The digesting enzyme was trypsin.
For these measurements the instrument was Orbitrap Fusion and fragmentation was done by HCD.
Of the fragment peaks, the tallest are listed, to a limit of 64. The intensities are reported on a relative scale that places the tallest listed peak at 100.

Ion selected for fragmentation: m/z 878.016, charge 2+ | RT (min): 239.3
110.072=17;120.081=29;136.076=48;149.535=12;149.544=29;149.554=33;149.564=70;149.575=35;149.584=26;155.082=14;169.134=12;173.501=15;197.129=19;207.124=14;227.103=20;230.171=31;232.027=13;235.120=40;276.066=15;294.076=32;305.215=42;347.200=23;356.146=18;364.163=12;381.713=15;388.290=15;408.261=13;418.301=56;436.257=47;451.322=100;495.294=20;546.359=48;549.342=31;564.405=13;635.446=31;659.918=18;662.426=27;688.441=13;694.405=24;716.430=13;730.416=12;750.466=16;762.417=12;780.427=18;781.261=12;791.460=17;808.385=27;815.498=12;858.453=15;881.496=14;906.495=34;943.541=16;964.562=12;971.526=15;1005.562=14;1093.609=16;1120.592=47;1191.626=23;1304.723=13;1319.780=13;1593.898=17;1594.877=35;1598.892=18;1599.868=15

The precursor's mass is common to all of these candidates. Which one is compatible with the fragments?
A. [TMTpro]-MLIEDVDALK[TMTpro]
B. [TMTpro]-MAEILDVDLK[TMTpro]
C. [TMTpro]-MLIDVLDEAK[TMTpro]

Answer: A

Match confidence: confident
Assignments: 451.322 y1, 564.405 y2, 635.446 y3, 750.466 y4, 964.562 y6, 1093.609 y7, 1319.780 y9, 436.257 b1, 549.342 b2, 662.426 b3, 791.460 b4, 906.495 b5, 1005.562 b6, 1120.592 b7, 1191.626 b8, 1304.723 b9, 408.261 a1, 305.215 tag ion